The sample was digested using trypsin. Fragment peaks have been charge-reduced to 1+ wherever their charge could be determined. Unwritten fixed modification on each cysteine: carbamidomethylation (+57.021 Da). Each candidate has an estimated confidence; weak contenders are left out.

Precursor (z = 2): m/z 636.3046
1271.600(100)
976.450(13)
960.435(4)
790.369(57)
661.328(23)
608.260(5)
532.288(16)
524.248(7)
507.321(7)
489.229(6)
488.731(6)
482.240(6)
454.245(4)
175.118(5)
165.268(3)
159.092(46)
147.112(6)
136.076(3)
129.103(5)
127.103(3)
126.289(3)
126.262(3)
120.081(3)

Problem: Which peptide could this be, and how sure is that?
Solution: {"[-17.0265]-QLAWEENRDK": "99%"}

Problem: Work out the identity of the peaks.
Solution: 129.103 -> y1-H2O | 147.112 -> y1 | 159.092 -> imm W | 454.245 -> a4 | 482.240 -> b4 | 488.731 -> y7++ | 489.229 -> y7++ iso1 | 524.248 -> y8++ | 532.288 -> y4 | 661.328 -> y5 | 790.369 -> y6 | 976.450 -> y7 | 1271.600 -> prec

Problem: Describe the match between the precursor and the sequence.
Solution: Since the calculated m/z is 636.3044, the error works out to +0.3 ppm.

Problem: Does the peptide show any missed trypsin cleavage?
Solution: 1 missed, following R8.

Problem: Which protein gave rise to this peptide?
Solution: CCAAT/enhancer-binding protein zeta (LOC113505118, A0A7E5WRN4, Trichoplusia ni), residues 950 to 959.

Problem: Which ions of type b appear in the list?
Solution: b4.